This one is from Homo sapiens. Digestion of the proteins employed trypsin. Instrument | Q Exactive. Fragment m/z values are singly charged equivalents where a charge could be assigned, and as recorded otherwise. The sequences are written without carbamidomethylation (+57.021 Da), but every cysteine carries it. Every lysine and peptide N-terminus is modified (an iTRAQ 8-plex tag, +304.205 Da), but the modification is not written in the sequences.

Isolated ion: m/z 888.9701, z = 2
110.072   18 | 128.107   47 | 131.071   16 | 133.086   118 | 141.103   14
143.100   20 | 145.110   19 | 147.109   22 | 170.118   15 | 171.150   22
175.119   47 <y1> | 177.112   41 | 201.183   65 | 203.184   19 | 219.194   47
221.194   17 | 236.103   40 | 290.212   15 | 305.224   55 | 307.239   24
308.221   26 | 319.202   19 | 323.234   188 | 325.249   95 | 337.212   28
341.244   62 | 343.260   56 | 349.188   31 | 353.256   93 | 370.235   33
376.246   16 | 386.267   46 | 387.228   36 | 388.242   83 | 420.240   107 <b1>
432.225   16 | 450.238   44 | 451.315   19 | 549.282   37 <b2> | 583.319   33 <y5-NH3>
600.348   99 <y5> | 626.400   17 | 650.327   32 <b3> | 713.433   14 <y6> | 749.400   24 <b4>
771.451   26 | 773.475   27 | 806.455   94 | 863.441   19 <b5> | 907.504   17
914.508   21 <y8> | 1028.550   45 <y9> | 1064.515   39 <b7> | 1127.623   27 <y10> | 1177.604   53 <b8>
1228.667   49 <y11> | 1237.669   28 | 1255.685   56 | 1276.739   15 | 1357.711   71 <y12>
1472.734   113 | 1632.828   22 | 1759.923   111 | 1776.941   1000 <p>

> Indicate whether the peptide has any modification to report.
No, none to report.

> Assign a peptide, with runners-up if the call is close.
#1 DETVNSNIPTNLR (99%)

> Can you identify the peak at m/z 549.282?
It is b2 at m/z 549.282: the first 2 residues (DE), charge 1+.

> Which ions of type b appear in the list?
b1, b2, b3, b4, b5, b7 and b8.

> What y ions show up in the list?
y1, y5, y6, y8, y9, y10, y11 and y12.